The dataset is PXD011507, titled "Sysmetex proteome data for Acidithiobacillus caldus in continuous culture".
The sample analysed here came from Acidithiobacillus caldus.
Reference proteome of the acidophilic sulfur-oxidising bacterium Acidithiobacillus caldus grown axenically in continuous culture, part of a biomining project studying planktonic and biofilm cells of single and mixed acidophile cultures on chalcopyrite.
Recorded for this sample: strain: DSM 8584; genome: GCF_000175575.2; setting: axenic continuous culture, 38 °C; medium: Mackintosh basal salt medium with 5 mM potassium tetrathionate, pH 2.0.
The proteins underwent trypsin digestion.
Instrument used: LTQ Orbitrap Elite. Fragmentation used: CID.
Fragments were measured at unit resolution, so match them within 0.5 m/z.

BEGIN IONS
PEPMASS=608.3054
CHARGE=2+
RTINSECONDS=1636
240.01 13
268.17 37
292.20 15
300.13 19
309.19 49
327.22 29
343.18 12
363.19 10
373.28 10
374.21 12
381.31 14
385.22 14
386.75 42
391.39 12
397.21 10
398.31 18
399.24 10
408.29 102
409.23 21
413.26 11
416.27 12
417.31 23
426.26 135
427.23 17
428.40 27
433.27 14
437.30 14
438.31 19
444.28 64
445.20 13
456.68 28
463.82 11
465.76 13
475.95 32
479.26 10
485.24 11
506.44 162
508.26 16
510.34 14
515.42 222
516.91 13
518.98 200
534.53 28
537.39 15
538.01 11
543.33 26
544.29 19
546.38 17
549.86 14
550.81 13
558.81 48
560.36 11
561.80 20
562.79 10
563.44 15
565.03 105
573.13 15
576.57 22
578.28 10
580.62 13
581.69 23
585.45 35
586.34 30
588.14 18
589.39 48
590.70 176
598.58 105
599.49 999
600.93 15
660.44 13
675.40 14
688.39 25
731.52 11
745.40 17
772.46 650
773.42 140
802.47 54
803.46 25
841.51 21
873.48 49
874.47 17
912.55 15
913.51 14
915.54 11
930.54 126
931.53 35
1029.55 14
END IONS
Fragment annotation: 417.31 y3 +NQR; 772.46 y6 +PEE; 386.75 y6(2+); 873.48 y7 +T; 930.54 y8 +G; 515.42 y9(2+) +V; 558.81 y10(2+) +S; 444.28 b5; 506.44 y9-18(2+); 268.17 b3-18; 426.26 b5-18; 599.49 prec-18(2+); 427.23 b5-18 M+1; 445.20 b5 M+1; 773.42 y6 M+1; 874.47 y7 M+1; 931.53 y8 M+1
Proposed sequence: VSVGTPEENQR (confident)
Elemental formula: C49H82N16O20
Monoisotopic mass: 1214.5891 Da
Error: +5.9 ppm
Explained intensity: 60%
Bond coverage: 6 of 10
Organism: Acidithiobacillus caldus
Measured neutral mass: 1214.596 Da
Residues the ladder does not order: P6-E8, N9-R11